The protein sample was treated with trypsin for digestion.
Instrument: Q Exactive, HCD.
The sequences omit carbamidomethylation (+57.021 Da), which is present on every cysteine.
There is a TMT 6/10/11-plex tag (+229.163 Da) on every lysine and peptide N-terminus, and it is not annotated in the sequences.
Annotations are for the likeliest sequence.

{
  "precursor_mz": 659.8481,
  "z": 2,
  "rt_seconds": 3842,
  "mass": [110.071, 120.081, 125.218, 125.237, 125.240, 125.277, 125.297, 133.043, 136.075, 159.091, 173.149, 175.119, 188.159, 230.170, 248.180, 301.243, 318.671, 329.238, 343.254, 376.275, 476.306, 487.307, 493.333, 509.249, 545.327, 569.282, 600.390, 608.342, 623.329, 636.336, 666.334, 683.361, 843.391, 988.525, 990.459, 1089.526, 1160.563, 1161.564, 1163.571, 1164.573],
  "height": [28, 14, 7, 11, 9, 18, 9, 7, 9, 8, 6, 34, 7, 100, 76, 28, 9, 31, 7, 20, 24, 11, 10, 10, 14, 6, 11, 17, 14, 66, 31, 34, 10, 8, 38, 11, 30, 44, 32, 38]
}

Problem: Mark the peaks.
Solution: {"imm. F": 120.081, "imm. C(cam)": 133.043, "imm. W": 159.091, "y1": 175.119, "tag ion": 230.170, "a1": 301.243, "b1": 329.238, "b2": 476.306, "internal-PPWQ": 509.249, "y4-NH3": 569.282, "a3": 608.342, "b3": 636.336, "y5-NH3": 666.334, "y5": 683.361, "y6": 843.391, "y7": 990.459}

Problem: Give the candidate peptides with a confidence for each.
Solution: VFCPPWQR, 0.98

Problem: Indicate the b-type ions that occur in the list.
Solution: b1, b2 and b3.

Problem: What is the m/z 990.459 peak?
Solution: Ion: y7. m/z: 990.459. Corresponds to the last 7 residues (FCPPWQR), charge 1+.